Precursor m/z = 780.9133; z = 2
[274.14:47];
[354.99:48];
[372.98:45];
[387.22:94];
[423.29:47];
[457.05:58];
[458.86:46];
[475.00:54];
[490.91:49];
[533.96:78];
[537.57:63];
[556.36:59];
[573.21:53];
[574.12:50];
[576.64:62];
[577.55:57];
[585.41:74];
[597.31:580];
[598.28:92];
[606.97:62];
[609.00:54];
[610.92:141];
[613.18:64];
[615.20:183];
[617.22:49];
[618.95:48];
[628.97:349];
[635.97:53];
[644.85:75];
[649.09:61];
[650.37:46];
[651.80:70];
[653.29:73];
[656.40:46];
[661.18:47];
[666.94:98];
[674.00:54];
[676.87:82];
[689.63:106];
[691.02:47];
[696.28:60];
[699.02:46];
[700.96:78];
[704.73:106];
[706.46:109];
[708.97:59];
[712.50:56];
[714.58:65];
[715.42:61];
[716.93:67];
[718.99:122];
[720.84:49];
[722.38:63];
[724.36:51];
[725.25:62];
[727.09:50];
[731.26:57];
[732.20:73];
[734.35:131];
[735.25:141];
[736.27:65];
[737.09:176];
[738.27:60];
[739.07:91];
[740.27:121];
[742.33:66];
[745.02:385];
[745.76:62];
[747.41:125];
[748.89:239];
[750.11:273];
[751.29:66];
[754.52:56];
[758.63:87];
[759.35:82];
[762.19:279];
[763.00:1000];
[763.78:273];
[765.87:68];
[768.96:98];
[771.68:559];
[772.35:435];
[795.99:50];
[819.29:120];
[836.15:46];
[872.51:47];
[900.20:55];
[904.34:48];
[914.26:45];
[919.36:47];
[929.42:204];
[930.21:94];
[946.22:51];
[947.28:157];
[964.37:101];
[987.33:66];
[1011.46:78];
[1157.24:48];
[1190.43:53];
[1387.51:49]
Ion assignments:
m/z 274.14: y2 +VR
m/z 387.22: y3 +L
m/z 597.31: y5 +PL
m/z 725.25: y6 +Q
m/z 929.42: y8 +FG
m/z 1190.43: y10 +NM(+15.99)
m/z 836.15: b7
m/z 964.37: b8 +Q
m/z 615.20: b5-NH3
m/z 762.19: b6-NH3
m/z 819.29: b7-NH3
m/z 947.28: b8-NH3
m/z 771.68: precursor-H2O(2+)
m/z 598.28: y5 iso1
Likeliest peptide: QLENM(+15.99)FGQPLLVR
ID confidence: 99%
Other candidates: none
Mass error: -0.6 ppm; Share of listed intensity explained: 23%; Protein: HTH-type transcriptional regulator ArgP (argP, P0A8S3); Location: 41-53; Protein's organism: Escherichia coli; Measured neutral mass: 1559.812 Da; Stretches of unproven order: Q1-E3, N4-M5, F6-G7, P9-L10, V12-R13

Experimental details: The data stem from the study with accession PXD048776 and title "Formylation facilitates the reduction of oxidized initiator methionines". The sample was obtained from Escherichia coli. Recorded for this sample: method: C18 nanoLC, Orbitrap Fusion Lumos, positive mode, DDA CID. The digesting enzyme was trypsin. Fragmentation mode: CID. Low-resolution MS/MS; allow 0.5 m/z on fragment masses.